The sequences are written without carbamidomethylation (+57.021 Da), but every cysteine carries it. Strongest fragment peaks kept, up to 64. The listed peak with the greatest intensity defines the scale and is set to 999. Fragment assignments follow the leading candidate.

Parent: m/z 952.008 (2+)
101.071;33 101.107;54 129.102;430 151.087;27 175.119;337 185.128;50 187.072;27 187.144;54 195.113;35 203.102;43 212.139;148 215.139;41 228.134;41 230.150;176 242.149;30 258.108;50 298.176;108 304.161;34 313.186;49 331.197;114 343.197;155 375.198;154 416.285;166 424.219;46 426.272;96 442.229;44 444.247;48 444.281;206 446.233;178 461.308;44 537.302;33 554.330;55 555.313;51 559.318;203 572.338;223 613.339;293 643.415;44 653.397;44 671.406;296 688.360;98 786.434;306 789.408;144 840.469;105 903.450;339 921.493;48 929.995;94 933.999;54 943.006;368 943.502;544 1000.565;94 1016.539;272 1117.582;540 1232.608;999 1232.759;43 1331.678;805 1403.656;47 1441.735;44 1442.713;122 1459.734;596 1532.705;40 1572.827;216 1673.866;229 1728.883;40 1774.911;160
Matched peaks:
| m/z | ion |
|---|---|
| 175.119 | y1 +R |
| 304.161 | y2 +E |
| 375.198 | y3 +A |
| 446.233 | y4 +A |
| 559.318 | y5 +L |
| 688.360 | y6 +E |
| 789.408 | y7 +T |
| 903.450 | y8 +N |
| 1016.539 | y9 +L |
| 1117.582 | y10 +T |
| 1232.608 | y11 +D |
| 1331.678 | y12 +V |
| 1459.734 | y13 +Q |
| 1572.827 | y14 +L |
| 1673.866 | y15 +T |
| 1774.911 | y16 +T |
| 230.150 | b2 +KT |
| 331.197 | b3 +T |
| 444.281 | b4 +L |
| 572.338 | b5 +Q |
| 671.406 | b6 +V |
| 786.434 | b7 +D |
| 444.247 | b8 2+ +T |
| 1000.565 | b9 +L |
| 1728.883 | b16 |
| 1441.735 | y13-H2O |
| 1442.713 | y13-NH3 |
| 212.139 | b2-H2O |
| 313.186 | b3-H2O |
| 426.272 | b4-H2O |
| 554.330 | b5-H2O |
| 555.313 | b5-NH3 |
| 653.397 | b6-H2O |
| 101.107 | a1 |
| 416.285 | a4 |
| 643.415 | a6 |
| 943.006 | precursor-H2O 2+ |
| 943.502 | precursor-NH3 2+ |
| 185.128 | int LA |
| 187.144 | int TL-CO |
| 203.102 | int TT |
| 215.139 | int TL |
| 228.134 | int QV |
| 242.149 | int LQ |
| 343.197 | int TLQ |
| 101.071 | immonium Q |
Plausible peptides:
#1 KTTLQVDTLNTELAAER | very strong
Modified residues: none
Molecular formula: C80H139N23O30
Monoisotopic mass: 1902.0058 Da
Share of listed intensity explained: 85%
Cleavages seen: 16 of 16
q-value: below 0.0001
From protein: Myosin-10 (Myh10, Q61879)
Residues: 1761-1777
Organism: Mus musculus

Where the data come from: This sample is of Mus musculus origin. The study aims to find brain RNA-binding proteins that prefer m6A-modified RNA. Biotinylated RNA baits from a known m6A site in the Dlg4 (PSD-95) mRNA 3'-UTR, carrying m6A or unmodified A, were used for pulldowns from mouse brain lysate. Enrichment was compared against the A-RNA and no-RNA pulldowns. Sample details: material: brain lysate; extract: RNA pulldown eluate (biotin elution). Cleavage enzyme: trypsin. Instrument: Q Exactive HF.